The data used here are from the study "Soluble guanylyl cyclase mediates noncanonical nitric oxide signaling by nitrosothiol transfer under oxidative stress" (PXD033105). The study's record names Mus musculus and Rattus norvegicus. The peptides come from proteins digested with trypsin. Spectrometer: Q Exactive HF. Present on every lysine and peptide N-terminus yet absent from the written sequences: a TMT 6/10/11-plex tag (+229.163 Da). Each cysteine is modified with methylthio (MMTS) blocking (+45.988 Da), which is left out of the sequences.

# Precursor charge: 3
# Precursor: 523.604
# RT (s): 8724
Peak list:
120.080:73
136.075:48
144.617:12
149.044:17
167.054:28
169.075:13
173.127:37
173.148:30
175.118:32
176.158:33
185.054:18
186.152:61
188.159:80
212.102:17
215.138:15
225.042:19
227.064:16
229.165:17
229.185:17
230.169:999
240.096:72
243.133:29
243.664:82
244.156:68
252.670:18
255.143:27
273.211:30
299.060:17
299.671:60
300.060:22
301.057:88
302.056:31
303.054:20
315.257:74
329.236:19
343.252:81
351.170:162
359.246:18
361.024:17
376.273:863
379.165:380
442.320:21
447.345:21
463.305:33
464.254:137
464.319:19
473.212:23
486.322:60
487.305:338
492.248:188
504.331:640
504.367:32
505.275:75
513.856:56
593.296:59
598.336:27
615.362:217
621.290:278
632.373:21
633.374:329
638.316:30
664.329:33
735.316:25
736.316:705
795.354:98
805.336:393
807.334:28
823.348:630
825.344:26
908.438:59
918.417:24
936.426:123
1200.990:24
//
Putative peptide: CLEDSLEQK, probability 0.99
Modified residues: only the fixed ones | Molecular formula: C60[13C]8H115N13[15N]2O22S2 | Calculated mass: 1567.7992 Da | Explained intensity: 80% | Bond coverage: 8 of 8 | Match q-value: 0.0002 | Protein: Reticulon-4 (Rtn4, Q9JK11) | Protein positions: 403-411 | Organism: Rattus norvegicus | Observed mass: 1567.790 Da | Order not shown by the fragments: none
Fragment ions: 376.273 [y1], 504.331 [y2], 252.670 [y2^2], 633.374 [y3], 379.165 [b1], 492.248 [b2], 621.290 [b3], 736.316 [b4], 823.348 [b5], 936.426 [b6], 359.246 [y1-17], 486.322 [y2-18], 487.305 [y2-17], 244.156 [y2-17^2], 615.362 [y3-18], 805.336 [b5-18], 918.417 [b6-18], 351.170 [a1], 464.254 [a2], 593.296 [a3], 795.354 [a5], 908.438 [a6], 215.138 [int(LE-28)], 243.133 [int(LE)], 230.169 [whole tag]